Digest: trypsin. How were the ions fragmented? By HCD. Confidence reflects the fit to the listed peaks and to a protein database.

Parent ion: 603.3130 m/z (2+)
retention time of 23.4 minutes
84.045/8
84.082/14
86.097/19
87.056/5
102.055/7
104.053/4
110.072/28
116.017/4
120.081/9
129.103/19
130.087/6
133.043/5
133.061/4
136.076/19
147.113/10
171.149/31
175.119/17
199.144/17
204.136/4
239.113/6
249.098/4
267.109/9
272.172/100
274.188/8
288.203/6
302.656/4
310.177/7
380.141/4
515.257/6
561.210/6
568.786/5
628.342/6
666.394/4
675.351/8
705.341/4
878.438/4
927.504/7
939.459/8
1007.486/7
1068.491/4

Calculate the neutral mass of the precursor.
Subtract 1.00728 from the m/z and multiply the result by 2: 1204.611 Da.

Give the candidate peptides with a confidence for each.
VVESYLAGDPR (almost certain)

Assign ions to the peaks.
m/z 272.172: y2
m/z 171.149: a2
m/z 86.097: imm L/I
m/z 136.076: imm Y
m/z 199.144: b2
m/z 175.119: y1
m/z 84.045: imm E-H2O
m/z 1007.486: y9
m/z 102.055: imm E
m/z 310.177: b3-H2O
m/z 515.257: y5
m/z 628.342: y6
m/z 878.438: y8

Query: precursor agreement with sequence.
The m/z should be 603.3117 in theory, so the error is +2.2 ppm.

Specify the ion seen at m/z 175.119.
The peak at m/z 175.119 comes from y1, that is, the last residue (R), charge 1+.

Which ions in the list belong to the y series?
y1, y2, y5, y6, y8 and y9.